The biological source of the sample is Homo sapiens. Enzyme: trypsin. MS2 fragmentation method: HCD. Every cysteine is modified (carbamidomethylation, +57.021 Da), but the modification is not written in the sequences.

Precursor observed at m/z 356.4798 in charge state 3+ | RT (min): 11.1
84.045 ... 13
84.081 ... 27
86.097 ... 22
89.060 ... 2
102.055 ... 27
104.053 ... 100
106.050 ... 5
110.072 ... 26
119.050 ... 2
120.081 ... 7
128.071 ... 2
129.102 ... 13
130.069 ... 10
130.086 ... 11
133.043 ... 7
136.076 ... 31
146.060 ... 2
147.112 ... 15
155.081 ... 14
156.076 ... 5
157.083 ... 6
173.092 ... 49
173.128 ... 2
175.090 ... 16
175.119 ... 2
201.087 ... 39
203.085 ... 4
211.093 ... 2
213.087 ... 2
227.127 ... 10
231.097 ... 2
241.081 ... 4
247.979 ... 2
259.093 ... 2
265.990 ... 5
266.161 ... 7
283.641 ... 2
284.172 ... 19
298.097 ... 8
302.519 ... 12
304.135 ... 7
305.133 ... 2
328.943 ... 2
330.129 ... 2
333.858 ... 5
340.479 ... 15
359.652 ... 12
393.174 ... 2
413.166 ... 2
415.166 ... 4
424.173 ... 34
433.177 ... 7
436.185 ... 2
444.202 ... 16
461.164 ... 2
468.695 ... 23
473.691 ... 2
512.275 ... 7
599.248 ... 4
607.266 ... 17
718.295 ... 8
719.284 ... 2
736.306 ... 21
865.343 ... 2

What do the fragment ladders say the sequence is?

Taking the precursor at m/z 356.4798 with its charge of 3+, we get a neutral mass of 1066.418 Da.

Take water plus a proton (19.018) as the start and read the y series from the C-terminus:
y1 147.112: +128.094 = K
y2 284.172: +137.060 = H
y3 444.202: +160.030 = C(+57.02)
y4 607.266: +163.064 = Y
y5 736.306: +129.040 = E
y6 865.343: +129.037 = E
Difference between MH+ and the last y ion: 202.08 = perhaps A + M, or T + T (order unknown)

From the N-terminus, the b series, with one proton (1.007) as its origin:
b2 203.085: +202.078 = perhaps A + M, or D + S, or T + T (order unknown)
b4 461.164: +258.079 = a gap consistent with E + E

What the steps support is [gap 202.078]EEYCHK; they leave the rest open.

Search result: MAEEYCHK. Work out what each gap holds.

MA accounts for the 202.078 gap (calc. 202.078).
The whole peptide comes to 1066.421 Da, against 1066.418 measured.

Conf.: 0.90
Peak labels: 104.053 -> Imm-M, 173.092 -> int. AE-CO, 201.087 -> int. AE, 424.173 -> y6-H2O(2+), 136.076 -> Imm-Y, 102.055 -> Imm-E, 84.081 -> Imm-K-NH3, 110.072 -> Imm-H, 468.695 -> y7(2+), 736.306 -> y5, 284.172 -> y2, 607.266 -> y4, 444.202 -> y3, 175.090 -> a2, 147.112 -> y1, 84.045 -> Imm-E-H2O, 129.102 -> y1-H2O, 359.652 -> y5-H2O(2+), 130.086 -> y1-NH3, 298.097 -> int. CH, 718.295 -> y5-H2O, 304.135 -> y4(2+), 433.177 -> y6(2+), 133.043 -> Imm-C(cam), 266.161 -> y2-H2O, 241.081 -> int. EE-H2O, 203.085 -> b2, 865.343 -> y6, 719.284 -> y5-NH3, 461.164 -> b4, 259.093 -> int. EE, 330.129 -> int. AEE, 231.097 -> int. EE-CO